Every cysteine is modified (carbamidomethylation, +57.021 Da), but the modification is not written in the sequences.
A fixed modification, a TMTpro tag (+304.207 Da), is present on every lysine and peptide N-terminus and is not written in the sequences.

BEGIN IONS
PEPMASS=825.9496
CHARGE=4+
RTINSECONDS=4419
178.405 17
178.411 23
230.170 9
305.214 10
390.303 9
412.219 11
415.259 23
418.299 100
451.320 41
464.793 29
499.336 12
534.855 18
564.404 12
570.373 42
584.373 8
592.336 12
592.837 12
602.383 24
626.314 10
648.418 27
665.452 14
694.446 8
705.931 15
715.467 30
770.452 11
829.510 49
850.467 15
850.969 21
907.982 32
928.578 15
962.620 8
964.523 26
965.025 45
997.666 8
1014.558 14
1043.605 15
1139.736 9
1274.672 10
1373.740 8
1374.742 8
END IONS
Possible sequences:
  IPSLNVDCAVLDCEDGVAANKK [very strong, 99%]
PTMs: only the fixed ones
Precursor mass error: +0.5 ppm
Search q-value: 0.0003
Protein: Citramalyl-CoA lyase, mitochondrial (CLYBL, Q8N0X4)
Species: Homo sapiens
Observed mass: 3299.769 Da
Assignments: 451.320: y(1) | 997.666: y(3) | 499.336: y(3)++ | 534.855: y(4)++ | 1139.736: y(5) | 570.373: y(5)++ | 648.418: y(7)++ | 705.931: y(8)++ | 770.452: y(9)++ | 850.467: y(10)++ | 907.982: y(11)++ | 964.523: y(12)++ | 418.299: b(1) | 602.383: b(3) | 715.467: b(4) | 829.510: b(5) | 928.578: b(6) | 1043.605: b(7) | 1274.672: b(9) | 1373.740: b(10) | 584.373: b(3)-H2O | 390.303: a(1) | 412.219: internal PSLN | 626.314: internal PSLNVD | 305.214: whole tag | 850.969: y(10)++ 13C | 965.025: y(12)++ 13C | 1374.742: b(10) 13C

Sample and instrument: The sample was obtained from Homo sapiens. Recorded for this sample: strain: HCT116; material: cell lysate; extract: soluble fraction after 48-58 °C heat gradient; multiplexed treatments: water control, O-acetyl-ADP-ribose, ADP-ribose, nicotinamide, NAD, AMP (1 mM each). Cleavage enzyme: trypsin. Run on Orbitrap Fusion Lumos, fragmented with HCD.